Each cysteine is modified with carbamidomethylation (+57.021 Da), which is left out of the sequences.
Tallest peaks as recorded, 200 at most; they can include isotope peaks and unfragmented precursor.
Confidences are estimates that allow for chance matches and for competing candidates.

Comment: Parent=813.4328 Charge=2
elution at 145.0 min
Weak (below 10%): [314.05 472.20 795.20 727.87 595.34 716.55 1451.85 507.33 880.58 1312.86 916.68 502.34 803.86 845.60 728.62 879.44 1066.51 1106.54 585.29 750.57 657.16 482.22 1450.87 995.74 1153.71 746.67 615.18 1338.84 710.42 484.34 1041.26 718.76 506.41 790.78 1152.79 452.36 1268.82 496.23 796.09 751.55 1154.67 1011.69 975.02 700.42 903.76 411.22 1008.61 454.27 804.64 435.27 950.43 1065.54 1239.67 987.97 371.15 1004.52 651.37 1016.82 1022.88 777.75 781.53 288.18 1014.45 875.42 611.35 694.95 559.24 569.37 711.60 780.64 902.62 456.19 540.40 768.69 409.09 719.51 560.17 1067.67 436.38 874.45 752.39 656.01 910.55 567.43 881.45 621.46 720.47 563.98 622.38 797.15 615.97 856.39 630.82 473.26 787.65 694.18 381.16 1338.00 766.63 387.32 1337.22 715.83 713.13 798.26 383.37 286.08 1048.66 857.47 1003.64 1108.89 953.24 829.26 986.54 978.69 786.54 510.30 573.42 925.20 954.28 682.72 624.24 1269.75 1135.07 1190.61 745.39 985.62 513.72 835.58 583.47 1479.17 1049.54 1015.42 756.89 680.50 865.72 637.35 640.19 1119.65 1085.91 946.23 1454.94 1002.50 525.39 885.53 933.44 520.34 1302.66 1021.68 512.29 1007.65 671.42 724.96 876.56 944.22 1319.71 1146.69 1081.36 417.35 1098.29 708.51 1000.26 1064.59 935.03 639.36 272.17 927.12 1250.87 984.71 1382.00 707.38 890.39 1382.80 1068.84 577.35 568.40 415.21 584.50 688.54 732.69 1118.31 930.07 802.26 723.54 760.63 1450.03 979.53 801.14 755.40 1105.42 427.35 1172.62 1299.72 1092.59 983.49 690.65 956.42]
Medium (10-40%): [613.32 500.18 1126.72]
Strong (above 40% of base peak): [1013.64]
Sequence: [+26.0157]-TGEWLPAETLDVIR
How sure: 85%
Close rivals: none of these (confidence 15%)
Mods: an acetaldehyde adduct on the N-terminus
Precursor mass error: +3.1 ppm
Cleavages seen: 5 of 13
Protein match: Isocitrate dehydrogenase [NADP] (icd, P39126)
Protein's organism: Bacillus subtilis
Order taken from the database: T1-E3, P6-E8, T9-I13
Ions assigned: 716.55: y6; 1013.64: y9; 507.33: y9 2+; 1126.72: y10; 314.05: b3; 500.18: b4; 613.32: b5; 1451.85: b13; 595.34: b5-H2O; 472.20: a4; 1014.45: y9 isotope

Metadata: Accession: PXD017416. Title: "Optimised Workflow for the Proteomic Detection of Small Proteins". The sample comes from Bacillus subtilis subsp. subtilis str. 168. Sample conditions: strain: 168 trp+; material: cells; extract: trypsin digest; method: LTQ Orbitrap Elite, CID. Digestion protease: trypsin. Method used for fragmentation: CID. Fragments were measured at unit resolution, so match them within 0.5 m/z.